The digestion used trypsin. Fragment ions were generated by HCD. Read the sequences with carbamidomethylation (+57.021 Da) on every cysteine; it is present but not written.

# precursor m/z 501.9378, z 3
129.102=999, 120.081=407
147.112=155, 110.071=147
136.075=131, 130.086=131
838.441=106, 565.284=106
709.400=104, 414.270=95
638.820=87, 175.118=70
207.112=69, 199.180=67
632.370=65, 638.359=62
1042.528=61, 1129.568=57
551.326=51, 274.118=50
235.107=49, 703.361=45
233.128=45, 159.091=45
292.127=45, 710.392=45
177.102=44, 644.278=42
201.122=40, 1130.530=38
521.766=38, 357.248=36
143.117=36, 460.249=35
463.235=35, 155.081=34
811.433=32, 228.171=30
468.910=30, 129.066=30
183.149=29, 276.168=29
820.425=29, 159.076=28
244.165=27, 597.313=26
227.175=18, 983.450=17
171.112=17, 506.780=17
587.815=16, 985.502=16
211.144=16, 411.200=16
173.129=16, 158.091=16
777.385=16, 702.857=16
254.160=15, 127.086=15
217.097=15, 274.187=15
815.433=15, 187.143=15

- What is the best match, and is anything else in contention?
  VKFSGFEASHGPIK
Confidence: 99%

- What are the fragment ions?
  110.071: immonium H, 120.081: immonium F, 127.086: internal GP-CO, 129.102: y1-H2O+, 130.086: y1-NH3+, 147.112: y1+, 155.081: internal GP, 159.076: internal AS, 207.112: internal FS-CO, 211.144: b2-NH3+, 217.097: internal FS-H2O, 228.171: b2+, 235.107: internal FS, 274.118: internal FSG-H2O, 276.168: y5++, 292.127: internal FSG, 357.248: y3+, 414.270: y4+, 468.910: y13+++, 521.766: y10++, 551.326: y5+, 565.284: y11++, 638.359: y6+, 638.820: y12++, 702.857: y13++, 709.400: y7+, 777.385: b7-H2O+, 820.425: y8-H2O+, 838.441: y8+, 985.502: y9+, 1042.528: y10+, 1129.568: y11+, 1130.530: b11-NH3+